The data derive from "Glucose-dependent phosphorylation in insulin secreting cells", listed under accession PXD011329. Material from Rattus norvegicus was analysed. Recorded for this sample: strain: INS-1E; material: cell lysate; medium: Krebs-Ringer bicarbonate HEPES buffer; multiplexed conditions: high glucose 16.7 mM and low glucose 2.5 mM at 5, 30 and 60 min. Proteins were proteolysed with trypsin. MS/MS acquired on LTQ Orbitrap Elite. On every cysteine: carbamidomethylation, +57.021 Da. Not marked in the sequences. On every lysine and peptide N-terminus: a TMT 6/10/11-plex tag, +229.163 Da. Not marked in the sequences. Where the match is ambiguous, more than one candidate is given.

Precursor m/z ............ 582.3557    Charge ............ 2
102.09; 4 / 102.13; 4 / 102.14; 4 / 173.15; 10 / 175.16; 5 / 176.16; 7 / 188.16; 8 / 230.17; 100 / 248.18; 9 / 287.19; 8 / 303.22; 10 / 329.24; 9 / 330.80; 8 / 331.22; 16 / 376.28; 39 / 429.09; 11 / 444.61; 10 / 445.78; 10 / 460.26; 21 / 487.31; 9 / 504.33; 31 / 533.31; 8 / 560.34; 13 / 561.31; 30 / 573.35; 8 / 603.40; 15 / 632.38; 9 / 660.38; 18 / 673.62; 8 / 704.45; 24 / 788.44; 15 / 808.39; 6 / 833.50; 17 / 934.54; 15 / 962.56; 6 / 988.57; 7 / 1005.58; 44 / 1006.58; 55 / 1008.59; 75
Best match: TEGGITK
Reliability: medium
Precursor neutral mass: 1162.697 Da
Annotated peaks: 230.17 intact tag, 376.28 y1, 704.45 y5, 460.26 b2, 833.50 y6, 331.22 b1, 788.44 b6, 303.22 a1, 573.35 precursor-H2O 2+